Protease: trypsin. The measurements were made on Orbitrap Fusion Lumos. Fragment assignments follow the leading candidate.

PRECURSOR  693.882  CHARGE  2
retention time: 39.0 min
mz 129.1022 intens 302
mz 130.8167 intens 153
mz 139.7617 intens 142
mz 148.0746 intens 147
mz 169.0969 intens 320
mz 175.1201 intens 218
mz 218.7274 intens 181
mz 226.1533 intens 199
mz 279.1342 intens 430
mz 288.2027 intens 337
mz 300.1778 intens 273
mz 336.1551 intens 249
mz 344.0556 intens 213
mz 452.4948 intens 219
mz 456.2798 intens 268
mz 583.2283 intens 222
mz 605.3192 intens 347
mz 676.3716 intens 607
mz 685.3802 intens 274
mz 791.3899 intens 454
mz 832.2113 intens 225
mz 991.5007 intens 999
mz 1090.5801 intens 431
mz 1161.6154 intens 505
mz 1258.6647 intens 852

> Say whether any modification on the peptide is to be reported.
No, none to report.

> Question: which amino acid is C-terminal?
Residue: arginine (R).

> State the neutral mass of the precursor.
Computed: 1385.749 Da. Method: (m/z − 1.00728) × 2.

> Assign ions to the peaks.
y1 +R 175.1201, y2 +L 288.2027, y5 +STE 605.3192, y7 +AD 791.3899, y9 +SI 991.5007, y10 +V 1090.5801, y11 +A 1161.6154, y12 +P 1258.6647, b2 +KP 226.1533, parent-NH3 2+ 685.3802, int(PA) 169.0969

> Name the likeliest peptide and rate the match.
{"KPAVSIADSTELR": "very high, 99%"}

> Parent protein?
Striatin-interacting protein 2 (STRIP2, Q9ULQ0), residues 188 to 200.

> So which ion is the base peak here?
m/z 991.5007 is due to y9, that is, the last 9 residues (SIADSTELR), charge 1+.